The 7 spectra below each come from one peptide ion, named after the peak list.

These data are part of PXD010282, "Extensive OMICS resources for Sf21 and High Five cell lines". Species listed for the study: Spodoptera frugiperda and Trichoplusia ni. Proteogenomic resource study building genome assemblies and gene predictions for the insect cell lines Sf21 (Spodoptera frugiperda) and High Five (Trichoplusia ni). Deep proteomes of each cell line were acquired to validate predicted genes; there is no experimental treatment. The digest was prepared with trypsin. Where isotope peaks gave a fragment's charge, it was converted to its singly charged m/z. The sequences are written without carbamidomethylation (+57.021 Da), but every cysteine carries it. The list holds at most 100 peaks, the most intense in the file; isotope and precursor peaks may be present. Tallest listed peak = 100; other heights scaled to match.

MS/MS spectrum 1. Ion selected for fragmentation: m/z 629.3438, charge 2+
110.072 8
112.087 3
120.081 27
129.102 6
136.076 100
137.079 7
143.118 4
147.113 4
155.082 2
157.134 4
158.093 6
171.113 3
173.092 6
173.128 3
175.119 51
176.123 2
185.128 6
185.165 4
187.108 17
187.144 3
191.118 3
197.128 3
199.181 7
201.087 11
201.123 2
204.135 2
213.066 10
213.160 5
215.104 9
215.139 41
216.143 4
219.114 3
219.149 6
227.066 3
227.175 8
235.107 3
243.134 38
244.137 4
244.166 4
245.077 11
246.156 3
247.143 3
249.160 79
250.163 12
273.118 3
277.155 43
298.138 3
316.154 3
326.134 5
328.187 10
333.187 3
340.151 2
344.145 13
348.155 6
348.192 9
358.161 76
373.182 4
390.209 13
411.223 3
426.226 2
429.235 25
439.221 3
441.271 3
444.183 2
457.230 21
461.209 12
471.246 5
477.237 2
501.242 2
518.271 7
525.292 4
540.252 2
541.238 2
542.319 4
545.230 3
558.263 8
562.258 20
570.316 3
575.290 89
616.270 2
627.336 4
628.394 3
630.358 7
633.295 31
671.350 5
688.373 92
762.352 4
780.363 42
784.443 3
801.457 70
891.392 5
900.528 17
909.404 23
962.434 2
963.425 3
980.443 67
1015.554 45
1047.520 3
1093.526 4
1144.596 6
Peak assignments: y7 (688.373), y6 (575.290), b3 (358.161), y8 (801.457), y1 (175.119), y10 (1015.554), a2 (215.139), b2 (243.134), a4 (429.235), b4 (457.230), y9 (900.528), DV-CO internal (187.108), EDV internal (344.145), y4 (390.209), ED internal (245.077), DVI internal (328.187), DV internal (215.104), y6-NH3 (558.263), IL internal (227.175), IL-CO internal (199.181), y5 (518.271), y1-NH3 (158.093), y11 (1144.596), y7-NH3 (671.350), VI internal (213.160), EDV-H2O internal (326.134), LG-CO internal (143.118), a2 13C (216.143), a5 (542.319), y4-NH3 (373.182), b2 13C (244.137), VI-CO internal (185.165), QGS internal (273.118), y3 (333.187), imm(R-NH3) (112.087), b5 (570.316), b4-H2O (439.221), y2 (246.156), ED-H2O internal (227.066), LG internal (171.113), DVIL internal (441.271), y5-NH3 (501.242), y1 13C (176.123), b3-H2O (340.151)
Peptide call: LEDVILGQGSAR (confidence 99%)
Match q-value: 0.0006 | Observed mass: 1256.673 Da

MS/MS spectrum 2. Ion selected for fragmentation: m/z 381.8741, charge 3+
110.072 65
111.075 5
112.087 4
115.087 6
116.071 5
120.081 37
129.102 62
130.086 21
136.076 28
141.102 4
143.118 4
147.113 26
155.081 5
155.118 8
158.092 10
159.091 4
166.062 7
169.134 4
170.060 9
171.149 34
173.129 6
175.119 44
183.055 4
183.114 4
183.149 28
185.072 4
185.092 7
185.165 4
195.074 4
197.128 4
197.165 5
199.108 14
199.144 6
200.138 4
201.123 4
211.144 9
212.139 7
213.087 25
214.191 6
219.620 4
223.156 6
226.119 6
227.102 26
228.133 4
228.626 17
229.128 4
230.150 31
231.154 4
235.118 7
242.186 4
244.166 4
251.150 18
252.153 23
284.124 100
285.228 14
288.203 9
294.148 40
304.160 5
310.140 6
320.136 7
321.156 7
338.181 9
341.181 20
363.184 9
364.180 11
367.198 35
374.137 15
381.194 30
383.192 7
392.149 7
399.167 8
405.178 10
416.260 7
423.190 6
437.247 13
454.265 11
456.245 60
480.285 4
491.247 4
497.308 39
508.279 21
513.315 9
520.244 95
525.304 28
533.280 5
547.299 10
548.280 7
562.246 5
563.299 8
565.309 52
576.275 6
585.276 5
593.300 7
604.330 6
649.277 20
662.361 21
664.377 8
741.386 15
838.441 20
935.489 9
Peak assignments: y4 (520.244), y1-H2O (129.102), y4-CH4SO (456.245), y2 (294.148), a5 (497.308), y2-CH4SO (230.150), b5 (525.304), y1 (147.113), y1-NH3 (130.086), b5-NH3 (508.279), b4 (454.265), y3-H2O (405.178), a2 (214.191), y3 (423.190), b2 (242.186), y2-CH4SO 13C (231.154)
Peptide call: KIPDAVPEM(ox)K (confidence 99%)
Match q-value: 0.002 | Observed mass: 1142.600 Da

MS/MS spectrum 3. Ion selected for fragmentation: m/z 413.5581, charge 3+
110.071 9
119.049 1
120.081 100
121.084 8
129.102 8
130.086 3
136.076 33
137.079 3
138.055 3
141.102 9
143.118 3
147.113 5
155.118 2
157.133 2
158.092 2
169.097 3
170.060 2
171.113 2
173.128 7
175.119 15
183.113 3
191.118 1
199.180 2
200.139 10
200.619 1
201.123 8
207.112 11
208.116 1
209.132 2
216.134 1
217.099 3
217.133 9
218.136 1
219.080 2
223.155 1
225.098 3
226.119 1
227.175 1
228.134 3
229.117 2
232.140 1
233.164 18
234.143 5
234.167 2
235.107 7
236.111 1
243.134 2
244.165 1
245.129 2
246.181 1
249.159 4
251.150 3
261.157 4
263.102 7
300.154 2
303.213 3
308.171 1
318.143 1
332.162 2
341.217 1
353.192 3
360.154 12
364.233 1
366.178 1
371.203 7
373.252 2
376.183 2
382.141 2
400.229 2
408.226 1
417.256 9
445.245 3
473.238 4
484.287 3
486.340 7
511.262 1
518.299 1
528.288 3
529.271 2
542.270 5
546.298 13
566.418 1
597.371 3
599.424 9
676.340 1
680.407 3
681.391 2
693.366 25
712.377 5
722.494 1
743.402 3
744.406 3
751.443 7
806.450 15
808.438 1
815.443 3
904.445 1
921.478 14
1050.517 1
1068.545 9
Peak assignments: imm(F) (120.081), imm(Y) (136.076), a2 (233.164), y9++ (546.298), YA-CO internal (207.112), imm(H) (110.071), imm(F) 13C (121.084), y1-H2O (129.102), YA internal (235.107), y3 (371.203), y7-CH4SO (751.443), y2 (234.143), y1 (147.113), b2 (261.157), y4 (484.287), y7 (815.443), LH internal (251.150), y5 (597.371), y6 (744.406), HS internal (225.098), y6-CH4SO (680.407), y3-H2O (353.192), y1-NH3 (130.086), AM(ox)LL internal (445.245), imm(Y) 13C (137.079), a2 13C (234.167), YAM(ox) internal (382.141), AM(ox) internal (219.080), LL-CO internal (199.180), AM(ox)L internal (332.162), LLH internal (364.233), LH-CO internal (223.155), YA-CO internal 13C (208.116), LL internal (227.175), y2-H2O (216.134), y7++ (408.226), YA internal 13C (236.111)
Peptide call: FLYAM(ox)LLHSK (confidence 99%)
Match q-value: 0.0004 | Observed mass: 1237.652 Da

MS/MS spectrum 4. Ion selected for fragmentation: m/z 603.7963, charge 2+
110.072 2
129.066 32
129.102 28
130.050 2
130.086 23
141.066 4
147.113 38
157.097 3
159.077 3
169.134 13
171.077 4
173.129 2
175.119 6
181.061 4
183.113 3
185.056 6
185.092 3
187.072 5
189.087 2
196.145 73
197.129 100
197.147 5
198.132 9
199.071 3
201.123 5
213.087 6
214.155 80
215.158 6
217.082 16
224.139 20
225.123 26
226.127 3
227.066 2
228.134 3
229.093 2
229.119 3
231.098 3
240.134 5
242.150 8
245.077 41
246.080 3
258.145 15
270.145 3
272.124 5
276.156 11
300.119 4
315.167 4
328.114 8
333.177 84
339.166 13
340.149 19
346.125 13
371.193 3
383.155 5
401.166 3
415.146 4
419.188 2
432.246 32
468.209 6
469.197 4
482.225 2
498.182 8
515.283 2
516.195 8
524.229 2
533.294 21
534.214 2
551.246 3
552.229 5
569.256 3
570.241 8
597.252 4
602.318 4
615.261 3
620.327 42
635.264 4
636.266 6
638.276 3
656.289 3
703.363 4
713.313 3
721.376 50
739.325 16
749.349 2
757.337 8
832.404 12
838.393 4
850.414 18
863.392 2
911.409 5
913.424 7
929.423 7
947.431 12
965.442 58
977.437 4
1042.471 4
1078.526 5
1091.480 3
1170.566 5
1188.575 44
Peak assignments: y3 (333.177), a2 (214.155), y9 (965.442), y7 (721.376), y6 (620.327), DE internal (245.077), y1 (147.113), y4 (432.246), y1-H2O (129.102), b2-NH3 (225.123), y1-NH3 (130.086), y5 (533.294), b2-H2O (224.139), b3-NH3 (340.149), y8 (850.414), DE-CO internal (217.082), y2-H2O (258.145), DET internal (346.125), b3-H2O (339.166), y8-H2O (832.404), y9-H2O (947.431), y2 (276.156), b2 (242.150), b7-H2O (757.337), DET-H2O internal (328.114), b5-NH3 (570.241), b9-H2O (913.424), a2 13C (215.158), b4-H2O (468.209), ET-H2O internal (213.087), TV internal (201.123), GE internal (187.072), y10 (1078.526), b4-NH3 (469.197), y3-H2O (315.167), b10-H2O (1042.471), TS-H2O internal (171.077), y7-H2O (703.363), b5-H2O (569.256), DE internal 13C (246.080), b6-H2O (656.289), TV-H2O internal (183.113), b2-NH3 13C (226.127), VG internal (157.097), ET internal (231.098), GE-CO internal (159.077), ID internal (229.119), TS internal (189.087), DE-H2O internal (227.066), TV-CO internal (173.129), y5-H2O (515.283)
Peptide call: QIDETSTVGEK (confidence 99%)
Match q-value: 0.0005 | Species: Spodoptera frugiperda | Observed mass: 1205.578 Da

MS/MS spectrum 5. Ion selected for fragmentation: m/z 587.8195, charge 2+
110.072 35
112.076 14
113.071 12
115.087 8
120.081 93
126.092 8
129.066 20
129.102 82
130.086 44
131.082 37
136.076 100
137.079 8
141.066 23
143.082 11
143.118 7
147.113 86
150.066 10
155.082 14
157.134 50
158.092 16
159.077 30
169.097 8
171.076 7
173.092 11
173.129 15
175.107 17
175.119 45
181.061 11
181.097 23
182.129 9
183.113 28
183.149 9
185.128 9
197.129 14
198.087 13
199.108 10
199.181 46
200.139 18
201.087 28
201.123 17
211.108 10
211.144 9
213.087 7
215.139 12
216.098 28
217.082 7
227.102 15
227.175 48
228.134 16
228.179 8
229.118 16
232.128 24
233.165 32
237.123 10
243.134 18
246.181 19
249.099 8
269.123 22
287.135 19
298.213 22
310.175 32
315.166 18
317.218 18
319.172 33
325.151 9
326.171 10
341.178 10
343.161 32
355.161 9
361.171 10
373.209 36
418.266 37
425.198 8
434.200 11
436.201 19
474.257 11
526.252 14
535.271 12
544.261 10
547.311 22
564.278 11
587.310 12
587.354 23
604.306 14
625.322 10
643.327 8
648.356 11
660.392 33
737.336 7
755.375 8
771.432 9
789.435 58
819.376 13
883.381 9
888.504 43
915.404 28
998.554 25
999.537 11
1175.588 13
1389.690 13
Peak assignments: y1 (147.113), y1-H2O (129.102), y7 (789.435), y1-NH3 (130.086), y8 (888.504), y4 (418.266), a2 (131.082), y6 (660.392), b2 (159.077), y9-H2O (998.554), b2-H2O (141.066), b3-H2O (269.123), y5 (547.311), b3 (287.135), y2 (246.181), y3 (317.218), SQV internal (315.166), y9-NH3 (999.537), y7-H2O (771.432)
Peptide call: ASQVELETAVK (confidence 99%)
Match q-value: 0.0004 | Observed mass: 1173.624 Da

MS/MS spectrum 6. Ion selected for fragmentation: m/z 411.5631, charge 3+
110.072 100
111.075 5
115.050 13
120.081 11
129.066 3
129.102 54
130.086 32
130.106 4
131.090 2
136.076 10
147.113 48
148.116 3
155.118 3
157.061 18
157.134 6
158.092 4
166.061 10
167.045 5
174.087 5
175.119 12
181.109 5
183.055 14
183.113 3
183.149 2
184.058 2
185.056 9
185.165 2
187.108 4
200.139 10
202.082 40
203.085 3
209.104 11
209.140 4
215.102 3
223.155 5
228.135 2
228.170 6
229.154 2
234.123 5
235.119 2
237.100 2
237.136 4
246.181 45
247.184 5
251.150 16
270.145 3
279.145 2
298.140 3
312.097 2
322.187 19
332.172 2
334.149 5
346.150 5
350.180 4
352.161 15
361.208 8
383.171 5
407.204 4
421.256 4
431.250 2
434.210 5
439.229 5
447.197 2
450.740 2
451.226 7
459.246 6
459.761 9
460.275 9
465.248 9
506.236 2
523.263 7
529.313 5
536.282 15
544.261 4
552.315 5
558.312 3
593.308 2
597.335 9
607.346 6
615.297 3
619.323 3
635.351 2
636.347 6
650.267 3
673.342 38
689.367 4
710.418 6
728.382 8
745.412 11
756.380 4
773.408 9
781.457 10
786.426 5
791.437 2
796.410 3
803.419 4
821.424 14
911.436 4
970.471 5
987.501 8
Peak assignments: imm(H) (110.072), y1-H2O (129.102), y1 (147.113), y2 (246.181), b2 (202.082), y1-NH3 (130.086), IHA internal (322.187), IH internal (251.150), HVD internal (352.161), HA internal (209.104), a7 (745.412), NI-CO internal (200.139), y7 (781.457), y5 (597.335), b2-NH3 (185.056), y4 (460.275), LHVD internal (465.248), b7 (773.408), y8++ (459.761), b9 (987.501), y3 (361.208), b5 (523.263), y2-H2O (228.170), y6 (710.418), b6 (636.347), HALH internal (459.246), IH-CO internal (223.155), y2 13C (247.184), b9-NH3 (970.471), imm(H) 13C (111.075), a2 (174.087), y3++ (181.109), b4-H2O (434.210), HV internal (237.136), b7-NH3 (756.380), HV-CO internal (209.140), VD-CO internal (187.108), y1-H2O 13C (130.106), ALHV internal (421.256), y1 13C (148.116), VD internal (215.102), b3-NH3 (298.140), b6-NH3 (619.323), b2 13C (203.085), NI internal (228.135), y1-NH3 13C (131.090), b5-NH3 (506.236), y2-NH3 (229.154)
Peptide call: SNIHALHVDVK (confidence 99%)
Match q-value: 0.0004 | Observed mass: 1231.667 Da

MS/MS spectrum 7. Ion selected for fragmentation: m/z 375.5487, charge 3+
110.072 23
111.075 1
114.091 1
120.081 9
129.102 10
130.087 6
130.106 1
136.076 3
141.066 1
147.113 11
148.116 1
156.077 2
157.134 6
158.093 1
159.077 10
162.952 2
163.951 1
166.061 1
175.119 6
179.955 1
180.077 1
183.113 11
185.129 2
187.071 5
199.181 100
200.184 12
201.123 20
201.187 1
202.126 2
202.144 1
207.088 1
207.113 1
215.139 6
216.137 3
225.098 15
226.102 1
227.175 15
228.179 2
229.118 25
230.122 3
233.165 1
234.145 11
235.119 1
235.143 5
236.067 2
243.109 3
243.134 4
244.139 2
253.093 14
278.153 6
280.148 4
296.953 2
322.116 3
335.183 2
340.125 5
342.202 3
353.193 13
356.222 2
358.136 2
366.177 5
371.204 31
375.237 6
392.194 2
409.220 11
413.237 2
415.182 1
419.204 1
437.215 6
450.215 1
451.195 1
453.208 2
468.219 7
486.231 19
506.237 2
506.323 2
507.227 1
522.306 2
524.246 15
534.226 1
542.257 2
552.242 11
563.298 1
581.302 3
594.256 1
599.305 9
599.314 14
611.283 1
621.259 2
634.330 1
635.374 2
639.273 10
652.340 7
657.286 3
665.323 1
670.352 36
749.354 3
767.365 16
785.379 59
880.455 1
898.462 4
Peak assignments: a2 (199.181), y7 (785.379), y6 (670.352), y3 (371.204), ID internal (229.118), imm(H) (110.072), ID-CO internal (201.123), y4 (486.231), y7-H2O (767.365), HS internal (225.098), b2 (227.175), y5 (599.314), DH internal (253.093), y3-H2O (353.193), a2 13C (200.184), y2 (234.145), y1 (147.113), y1-H2O (129.102), DA-CO internal (159.077), y6-H2O (652.340), y4-H2O (468.219), ALDH internal (437.215), AL-CO internal (157.134), y1-NH3 (130.087), DA internal (187.071), DHS internal (340.125), LDH internal (366.177), y8 (898.462), y5-H2O (581.302), ID internal 13C (230.122), IID internal (342.202), y2-H2O (216.137), DHS-H2O internal (322.116), b2 13C (228.179), LDHS internal (453.208), ID-CO internal 13C (202.126), IIDA internal (413.237), AL internal (185.129), HS-H2O internal (207.088), HS internal 13C (226.102), DALD internal (415.182), y1-H2O 13C (130.106), y8-H2O (880.455), imm(H) 13C (111.075), y1 13C (148.116), a2 13C2 (201.187)
Peptide call: LIIDALDHSK (confidence 99%)
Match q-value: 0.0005 | Observed mass: 1123.624 Da